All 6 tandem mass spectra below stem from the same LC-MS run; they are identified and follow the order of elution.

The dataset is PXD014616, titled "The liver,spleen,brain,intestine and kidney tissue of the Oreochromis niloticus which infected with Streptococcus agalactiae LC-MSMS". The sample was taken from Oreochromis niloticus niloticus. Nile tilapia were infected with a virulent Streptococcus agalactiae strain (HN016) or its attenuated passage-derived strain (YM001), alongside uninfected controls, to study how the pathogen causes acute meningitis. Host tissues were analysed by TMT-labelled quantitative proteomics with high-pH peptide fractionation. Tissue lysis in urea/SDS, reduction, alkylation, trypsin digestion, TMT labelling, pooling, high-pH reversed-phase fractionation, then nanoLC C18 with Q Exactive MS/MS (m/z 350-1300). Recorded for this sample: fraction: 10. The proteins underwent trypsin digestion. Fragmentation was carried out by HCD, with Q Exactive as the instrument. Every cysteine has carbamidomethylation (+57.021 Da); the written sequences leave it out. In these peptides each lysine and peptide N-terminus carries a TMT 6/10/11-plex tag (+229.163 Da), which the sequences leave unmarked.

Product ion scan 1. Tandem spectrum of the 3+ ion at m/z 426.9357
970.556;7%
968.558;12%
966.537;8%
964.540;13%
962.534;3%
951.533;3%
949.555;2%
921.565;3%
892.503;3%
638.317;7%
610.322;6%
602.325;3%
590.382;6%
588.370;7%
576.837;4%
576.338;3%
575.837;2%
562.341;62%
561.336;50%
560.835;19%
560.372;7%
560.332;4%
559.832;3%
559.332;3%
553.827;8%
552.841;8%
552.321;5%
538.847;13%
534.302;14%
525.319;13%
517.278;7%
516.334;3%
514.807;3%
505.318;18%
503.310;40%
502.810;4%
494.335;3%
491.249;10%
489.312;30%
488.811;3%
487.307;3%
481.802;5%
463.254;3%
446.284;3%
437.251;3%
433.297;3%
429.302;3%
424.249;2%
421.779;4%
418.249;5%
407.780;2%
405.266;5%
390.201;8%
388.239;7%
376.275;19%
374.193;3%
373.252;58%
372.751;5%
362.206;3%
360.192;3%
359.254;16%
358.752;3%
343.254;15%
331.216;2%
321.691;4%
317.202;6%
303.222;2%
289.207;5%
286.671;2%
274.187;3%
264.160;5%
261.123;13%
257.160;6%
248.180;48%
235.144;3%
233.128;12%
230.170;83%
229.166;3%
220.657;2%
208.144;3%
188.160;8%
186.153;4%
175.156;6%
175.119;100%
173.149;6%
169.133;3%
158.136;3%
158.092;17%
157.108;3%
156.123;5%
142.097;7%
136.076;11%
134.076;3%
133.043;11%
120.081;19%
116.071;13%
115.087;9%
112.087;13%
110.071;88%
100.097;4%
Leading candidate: SAKPYVR - near certain
Elemental formula: C53[13C]8H101N13[15N]2O14; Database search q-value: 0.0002; Stretches of unproven order: none
Marked peaks: 112.09 [R-17 immonium]; 136.08 [Y immonium]; 157.11 [y1-18]; 158.09 [y1-17]; 175.12 [y1]; 230.17 [whole tag]; 257.16 [y2-17]; 274.19 [y2]; 289.21 [a1]; 317.20 [b1]; 360.19 [int PYV]; 373.25 [b3(2+)]; 388.24 [b2]; 421.78 [b4(2+)]; 437.25 [y3]; 446.28 [y5(2+)]; 481.80 [y6(2+)]; 503.31 [b5(2+)]; 517.28 [y4-17]; 534.30 [y4]; 552.84 [b6(2+)]

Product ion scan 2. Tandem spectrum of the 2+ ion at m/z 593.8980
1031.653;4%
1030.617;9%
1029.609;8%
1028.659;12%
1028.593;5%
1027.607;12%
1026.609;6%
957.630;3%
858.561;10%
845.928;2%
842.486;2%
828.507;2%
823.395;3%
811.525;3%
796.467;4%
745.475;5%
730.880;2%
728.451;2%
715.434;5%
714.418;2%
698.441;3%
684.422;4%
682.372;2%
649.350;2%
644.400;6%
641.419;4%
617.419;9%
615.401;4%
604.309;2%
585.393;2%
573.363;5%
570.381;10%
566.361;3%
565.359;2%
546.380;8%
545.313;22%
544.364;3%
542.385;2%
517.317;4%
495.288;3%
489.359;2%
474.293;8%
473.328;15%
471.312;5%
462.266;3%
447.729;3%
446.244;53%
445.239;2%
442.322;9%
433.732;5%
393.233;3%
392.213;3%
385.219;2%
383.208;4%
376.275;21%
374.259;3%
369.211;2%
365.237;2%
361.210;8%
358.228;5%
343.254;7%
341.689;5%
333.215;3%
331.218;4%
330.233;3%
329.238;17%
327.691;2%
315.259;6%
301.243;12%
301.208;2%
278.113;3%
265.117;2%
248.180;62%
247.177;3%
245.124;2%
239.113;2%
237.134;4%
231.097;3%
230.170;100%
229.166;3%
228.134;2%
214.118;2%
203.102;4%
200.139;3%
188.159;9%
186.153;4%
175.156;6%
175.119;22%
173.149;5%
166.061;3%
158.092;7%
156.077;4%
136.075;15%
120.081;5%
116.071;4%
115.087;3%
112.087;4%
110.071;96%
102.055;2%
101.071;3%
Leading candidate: VLQAGLK - very likely
Elemental formula: C49[13C]8H101N11[15N]2O13; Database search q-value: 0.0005; Stretches of unproven order: none
Marked peaks: 101.07 [Q immonium]; 230.17 [whole tag]; 301.24 [a1]; 329.24 [b1]; 376.28 [y1]; 442.32 [b2]; 489.36 [y2]; 542.39 [a3]; 546.38 [y3]; 570.38 [b3]; 617.42 [y4]; 641.42 [b4]; 698.44 [b5]; 728.45 [y5-17]; 745.48 [y5]; 811.53 [b6]; 858.56 [y6]

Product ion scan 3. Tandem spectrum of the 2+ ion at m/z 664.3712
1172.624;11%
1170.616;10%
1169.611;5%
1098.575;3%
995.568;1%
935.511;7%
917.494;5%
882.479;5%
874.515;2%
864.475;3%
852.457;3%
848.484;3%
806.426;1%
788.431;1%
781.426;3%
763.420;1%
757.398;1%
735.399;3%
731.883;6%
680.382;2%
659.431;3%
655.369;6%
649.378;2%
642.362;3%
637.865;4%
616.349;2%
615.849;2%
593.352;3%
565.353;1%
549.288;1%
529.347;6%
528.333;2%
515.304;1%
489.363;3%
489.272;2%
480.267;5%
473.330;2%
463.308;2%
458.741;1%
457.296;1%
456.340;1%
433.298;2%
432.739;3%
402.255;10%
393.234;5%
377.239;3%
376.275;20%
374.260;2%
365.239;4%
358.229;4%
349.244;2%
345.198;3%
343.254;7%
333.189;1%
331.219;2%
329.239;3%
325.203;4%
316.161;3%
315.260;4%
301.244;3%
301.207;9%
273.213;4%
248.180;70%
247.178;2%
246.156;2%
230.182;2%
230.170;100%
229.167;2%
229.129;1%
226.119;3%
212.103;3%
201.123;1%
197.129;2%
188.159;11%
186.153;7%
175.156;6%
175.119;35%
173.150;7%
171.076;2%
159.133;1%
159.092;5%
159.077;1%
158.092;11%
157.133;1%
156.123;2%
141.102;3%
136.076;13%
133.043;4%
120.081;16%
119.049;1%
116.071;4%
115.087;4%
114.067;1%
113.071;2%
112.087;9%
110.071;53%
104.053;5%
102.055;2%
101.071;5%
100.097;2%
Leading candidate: YSISTTLSAR - near certain
Elemental formula: C55[13C]4H99N14[15N]O19; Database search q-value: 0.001; Stretches of unproven order: none
Marked peaks: 112.09 [R-17 immonium]; 136.08 [Y immonium]; 158.09 [y1-17]; 175.12 [y1]; 229.13 [y2-17]; 230.17 [whole tag]; 246.16 [y2]; 316.16 [y3-17]; 333.19 [y3]; 365.24 [a1]; 393.23 [b1]; 480.27 [b2]; 565.35 [a3]; 593.35 [b3]; 655.37 [precursor-18(2+)]; 680.38 [b4]; 735.40 [y7]; 763.42 [b5-18]; 781.43 [b5]; 848.48 [y8]; 864.48 [b6-18]; 882.48 [b6]; 917.49 [y9-18]; 935.51 [y9]; 995.57 [b7]

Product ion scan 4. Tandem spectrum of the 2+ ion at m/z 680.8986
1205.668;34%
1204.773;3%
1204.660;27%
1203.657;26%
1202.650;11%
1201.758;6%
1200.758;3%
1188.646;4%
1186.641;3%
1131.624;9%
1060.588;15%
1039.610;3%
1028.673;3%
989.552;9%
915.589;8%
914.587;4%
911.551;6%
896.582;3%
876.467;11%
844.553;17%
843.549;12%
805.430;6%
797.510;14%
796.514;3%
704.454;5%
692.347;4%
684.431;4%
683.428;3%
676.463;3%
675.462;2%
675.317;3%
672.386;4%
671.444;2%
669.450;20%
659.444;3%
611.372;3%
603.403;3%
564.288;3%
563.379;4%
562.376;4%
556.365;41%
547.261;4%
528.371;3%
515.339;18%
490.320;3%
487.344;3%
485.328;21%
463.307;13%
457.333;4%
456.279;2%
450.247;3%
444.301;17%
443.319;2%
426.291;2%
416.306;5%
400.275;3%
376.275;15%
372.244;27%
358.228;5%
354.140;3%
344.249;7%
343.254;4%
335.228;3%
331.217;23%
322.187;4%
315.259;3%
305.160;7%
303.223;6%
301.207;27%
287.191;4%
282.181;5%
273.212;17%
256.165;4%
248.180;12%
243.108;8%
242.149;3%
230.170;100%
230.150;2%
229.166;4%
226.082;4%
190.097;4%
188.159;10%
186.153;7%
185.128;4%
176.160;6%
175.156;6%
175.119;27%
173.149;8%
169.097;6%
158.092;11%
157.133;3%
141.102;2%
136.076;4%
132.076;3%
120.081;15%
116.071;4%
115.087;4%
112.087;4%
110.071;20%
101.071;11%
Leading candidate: AALAIQNQFR - near certain
Elemental formula: C58[13C]4H102N17[15N]O16; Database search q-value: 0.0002; Stretches of unproven order: none
Marked peaks: 101.07 [Q immonium]; 112.09 [R-17 immonium]; 120.08 [F immonium]; 158.09 [y1-17]; 175.12 [y1]; 230.17 [whole tag]; 256.17 [int ALA]; 273.21 [a1]; 301.21 [b1]; 305.16 [y2-17]; 322.19 [y2]; 344.25 [a2]; 372.24 [b2]; 450.25 [y3]; 457.33 [a3]; 485.33 [b3]; 528.37 [a4]; 547.26 [y4-17]; 556.37 [b4]; 564.29 [y4]; 669.45 [b5]; 672.39 [precursor-17(2+)]; 675.32 [y5-17]; 692.35 [y5]; 797.51 [b6]; 805.43 [y6]; 876.47 [y7]; 911.55 [b7]; 989.55 [y8]; 1039.61 [b8]; 1060.59 [y9]
Probable co-eluting peptide: TIAPALVSK/2 at m/z 679.44, with 376.28 [y1]; 444.30 [b2]; 463.31 [y2]; 515.34 [b3]; 562.38 [y3]; 675.46 [y4]; 683.43 [b5]; 796.51 [b6]; 843.55 [y6]; 914.59 [y7]

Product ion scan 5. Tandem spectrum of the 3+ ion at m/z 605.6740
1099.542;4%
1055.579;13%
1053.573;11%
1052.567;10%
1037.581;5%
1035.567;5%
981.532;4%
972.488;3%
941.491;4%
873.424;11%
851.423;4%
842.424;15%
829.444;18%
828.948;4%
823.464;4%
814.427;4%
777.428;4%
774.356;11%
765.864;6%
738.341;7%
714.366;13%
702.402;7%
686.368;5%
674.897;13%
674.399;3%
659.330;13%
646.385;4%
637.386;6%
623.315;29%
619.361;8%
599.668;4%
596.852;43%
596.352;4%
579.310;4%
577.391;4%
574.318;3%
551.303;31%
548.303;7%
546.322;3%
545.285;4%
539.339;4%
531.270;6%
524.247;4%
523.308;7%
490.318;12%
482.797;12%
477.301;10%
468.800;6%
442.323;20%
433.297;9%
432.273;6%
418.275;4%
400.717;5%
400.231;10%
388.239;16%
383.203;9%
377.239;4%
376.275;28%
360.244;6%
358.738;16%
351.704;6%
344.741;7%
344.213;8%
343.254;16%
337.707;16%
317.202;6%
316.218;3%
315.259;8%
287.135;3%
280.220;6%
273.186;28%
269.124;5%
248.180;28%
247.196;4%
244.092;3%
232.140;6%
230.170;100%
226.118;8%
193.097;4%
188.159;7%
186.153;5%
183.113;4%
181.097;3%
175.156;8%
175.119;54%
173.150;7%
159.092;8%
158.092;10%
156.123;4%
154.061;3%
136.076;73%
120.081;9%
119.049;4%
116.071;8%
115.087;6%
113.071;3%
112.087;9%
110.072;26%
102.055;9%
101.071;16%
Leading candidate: KEFTIDVGYER - near certain
Elemental formula: C77[13C]8H133N17[15N]2O24; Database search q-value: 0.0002; Stretches of unproven order: K1-E2, Y9-E10
Marked peaks: 102.06 [E immonium]; 112.09 [R-17 immonium]; 120.08 [F immonium]; 136.08 [Y immonium]; 158.09 [y1-17]; 175.12 [y1]; 230.17 [whole tag]; 287.14 [y2-17]; 358.74 [b2(2+)]; 432.27 [b3(2+)]; 482.80 [b4(2+)]; 524.25 [y4]; 539.34 [b5(2+)]; 596.85 [b6(2+)]; 599.67 [precursor-18(3+)]; 623.32 [y5]; 637.39 [b7-18(2+)]; 646.39 [b7(2+)]; 674.90 [b8(2+)]; 738.34 [y6]; 851.42 [y7]; 1099.54 [y9]

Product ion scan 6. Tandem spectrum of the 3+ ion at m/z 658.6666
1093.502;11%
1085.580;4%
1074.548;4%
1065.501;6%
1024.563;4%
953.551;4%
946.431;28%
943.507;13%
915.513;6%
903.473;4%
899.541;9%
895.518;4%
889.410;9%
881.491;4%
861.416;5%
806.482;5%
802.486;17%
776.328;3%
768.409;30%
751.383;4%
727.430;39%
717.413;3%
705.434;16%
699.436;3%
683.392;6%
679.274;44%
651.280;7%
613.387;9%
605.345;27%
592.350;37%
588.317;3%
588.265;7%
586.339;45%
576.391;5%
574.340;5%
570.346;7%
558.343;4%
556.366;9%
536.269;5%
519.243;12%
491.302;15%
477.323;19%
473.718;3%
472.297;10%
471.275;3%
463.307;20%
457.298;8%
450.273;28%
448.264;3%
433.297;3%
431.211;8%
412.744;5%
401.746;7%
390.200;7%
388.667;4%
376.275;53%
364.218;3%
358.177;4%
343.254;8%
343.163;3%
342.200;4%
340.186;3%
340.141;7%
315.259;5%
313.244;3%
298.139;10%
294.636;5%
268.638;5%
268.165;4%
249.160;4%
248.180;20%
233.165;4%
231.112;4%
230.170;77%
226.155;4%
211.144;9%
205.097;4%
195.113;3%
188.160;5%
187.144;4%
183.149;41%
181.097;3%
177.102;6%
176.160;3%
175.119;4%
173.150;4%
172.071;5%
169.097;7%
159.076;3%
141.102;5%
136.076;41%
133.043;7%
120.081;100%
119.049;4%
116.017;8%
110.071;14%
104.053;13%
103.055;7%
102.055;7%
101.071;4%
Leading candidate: CECPIGFIYNDK - near certain
Elemental formula: C82[13C]8H138N18[15N]2O25S2; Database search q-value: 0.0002; Stretches of unproven order: none
Marked peaks: 102.06 [E immonium]; 120.08 [F immonium]; 133.04 [C(cam) immonium]; 136.08 [Y immonium]; 230.17 [whole tag]; 268.17 [int PIG]; 376.28 [y1]; 390.20 [b1]; 491.30 [y2]; 519.24 [b2]; 588.32 [y3-17]; 605.35 [y3]; 651.28 [a3]; 679.27 [b3]; 751.38 [y4-17]; 768.41 [y4]; 776.33 [b4]; 861.42 [a5]; 881.49 [y5]; 889.41 [b5]; 946.43 [b6]; 1065.50 [a7]; 1085.58 [y7]; 1093.50 [b7]
Probable co-eluting peptide: LENPPYMPPLESK/3 at m/z 658.36, with 463.31 [y2]; 472.30 [b2]; 586.34 [b3]; 592.35 [y3]; 683.39 [b4]; 705.43 [y4]; 802.49 [y5]; 899.54 [y6]; 943.51 [b6]; 1074.55 [b7]